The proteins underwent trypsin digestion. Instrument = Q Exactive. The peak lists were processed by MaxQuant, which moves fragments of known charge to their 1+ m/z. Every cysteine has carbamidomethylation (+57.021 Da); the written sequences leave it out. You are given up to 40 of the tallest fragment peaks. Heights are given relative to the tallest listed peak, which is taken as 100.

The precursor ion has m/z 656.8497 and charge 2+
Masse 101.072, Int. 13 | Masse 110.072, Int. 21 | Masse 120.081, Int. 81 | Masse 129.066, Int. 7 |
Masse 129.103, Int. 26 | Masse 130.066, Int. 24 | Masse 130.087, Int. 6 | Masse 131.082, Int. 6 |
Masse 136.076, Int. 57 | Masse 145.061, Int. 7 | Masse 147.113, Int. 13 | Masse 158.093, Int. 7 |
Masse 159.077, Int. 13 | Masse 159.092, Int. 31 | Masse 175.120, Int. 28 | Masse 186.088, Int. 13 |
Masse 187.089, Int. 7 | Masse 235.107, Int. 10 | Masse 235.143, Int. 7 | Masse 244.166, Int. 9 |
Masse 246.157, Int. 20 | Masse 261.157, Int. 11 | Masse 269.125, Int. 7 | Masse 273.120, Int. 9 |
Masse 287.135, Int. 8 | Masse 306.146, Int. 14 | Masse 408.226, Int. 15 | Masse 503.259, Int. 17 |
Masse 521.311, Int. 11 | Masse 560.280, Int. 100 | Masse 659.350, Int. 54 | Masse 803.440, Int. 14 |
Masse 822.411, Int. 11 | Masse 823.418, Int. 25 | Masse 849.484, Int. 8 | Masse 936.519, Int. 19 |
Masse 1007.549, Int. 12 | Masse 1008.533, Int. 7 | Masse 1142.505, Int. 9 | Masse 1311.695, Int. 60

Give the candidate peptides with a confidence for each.
TGFASSQIIFNK, near certain

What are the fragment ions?
immonium Q	101.072
immonium F	120.081
y1-H2O	129.103
y1-NH3	130.087
a2	131.082
y1	147.113
b2	159.077
y2	261.157
b3	306.146
y3	408.226
y4	521.311
y7	849.484
y8	936.519
y9	1007.549

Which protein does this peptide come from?
TOG domain-containing protein (Tb10.389.0150, Q388R9), residues 784 to 795.

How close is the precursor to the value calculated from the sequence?
The deviation from the calculated m/z of 656.8484 is +1.9 ppm.

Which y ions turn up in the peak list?
y1, y2, y3, y4, y7, y8 and y9.

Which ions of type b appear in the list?
b2 and b3.